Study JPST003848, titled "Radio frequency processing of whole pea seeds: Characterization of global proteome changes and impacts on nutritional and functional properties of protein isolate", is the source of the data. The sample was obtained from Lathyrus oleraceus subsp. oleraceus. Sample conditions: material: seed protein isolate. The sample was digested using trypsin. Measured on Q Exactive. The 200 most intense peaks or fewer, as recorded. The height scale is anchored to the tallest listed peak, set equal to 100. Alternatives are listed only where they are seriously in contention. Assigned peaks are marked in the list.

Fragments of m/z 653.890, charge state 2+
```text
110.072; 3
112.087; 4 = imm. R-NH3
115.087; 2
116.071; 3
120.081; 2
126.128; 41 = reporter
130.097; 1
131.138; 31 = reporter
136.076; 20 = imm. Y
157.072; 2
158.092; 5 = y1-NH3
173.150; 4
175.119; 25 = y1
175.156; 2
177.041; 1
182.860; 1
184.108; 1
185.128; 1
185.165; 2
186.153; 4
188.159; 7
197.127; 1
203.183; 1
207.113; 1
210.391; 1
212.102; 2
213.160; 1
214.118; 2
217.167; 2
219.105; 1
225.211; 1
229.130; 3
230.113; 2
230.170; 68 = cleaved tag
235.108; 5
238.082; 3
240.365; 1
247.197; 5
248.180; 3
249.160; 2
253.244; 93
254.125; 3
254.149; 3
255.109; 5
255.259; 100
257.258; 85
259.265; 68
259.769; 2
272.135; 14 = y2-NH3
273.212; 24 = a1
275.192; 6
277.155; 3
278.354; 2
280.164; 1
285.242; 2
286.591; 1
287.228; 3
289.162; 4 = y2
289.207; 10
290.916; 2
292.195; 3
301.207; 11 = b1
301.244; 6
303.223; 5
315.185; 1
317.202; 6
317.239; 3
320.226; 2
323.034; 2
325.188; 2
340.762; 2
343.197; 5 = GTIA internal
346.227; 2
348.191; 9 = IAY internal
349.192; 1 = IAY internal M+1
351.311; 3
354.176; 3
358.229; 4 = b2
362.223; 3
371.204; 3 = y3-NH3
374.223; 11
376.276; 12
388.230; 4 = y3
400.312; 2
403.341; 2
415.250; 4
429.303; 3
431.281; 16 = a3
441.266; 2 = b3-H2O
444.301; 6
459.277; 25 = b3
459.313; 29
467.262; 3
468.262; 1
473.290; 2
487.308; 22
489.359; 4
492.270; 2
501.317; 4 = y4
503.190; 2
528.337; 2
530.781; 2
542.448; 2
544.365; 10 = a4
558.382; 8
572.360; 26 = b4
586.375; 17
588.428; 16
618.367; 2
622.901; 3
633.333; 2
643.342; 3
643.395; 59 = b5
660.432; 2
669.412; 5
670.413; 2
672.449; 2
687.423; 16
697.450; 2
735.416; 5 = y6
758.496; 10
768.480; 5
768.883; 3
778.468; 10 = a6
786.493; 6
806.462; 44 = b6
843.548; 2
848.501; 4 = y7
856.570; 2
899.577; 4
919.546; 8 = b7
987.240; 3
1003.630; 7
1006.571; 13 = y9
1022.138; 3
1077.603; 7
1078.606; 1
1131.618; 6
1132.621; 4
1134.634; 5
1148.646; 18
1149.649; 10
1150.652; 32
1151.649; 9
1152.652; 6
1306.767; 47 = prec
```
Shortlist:
- [+229.1629]-AGTIAYLVNR (prob. 0.99)
Modifications: a TMT 6/10/11-plex tag on the N-terminus | Formula: C56[13C]4H100N15[15N]O16 | Calculated monoisotopic mass: 1305.7608 Da | Bond coverage: 9 of 9 | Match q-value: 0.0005 | Measured neutral mass: 1305.765 Da | Residues whose order the peaks leave open: none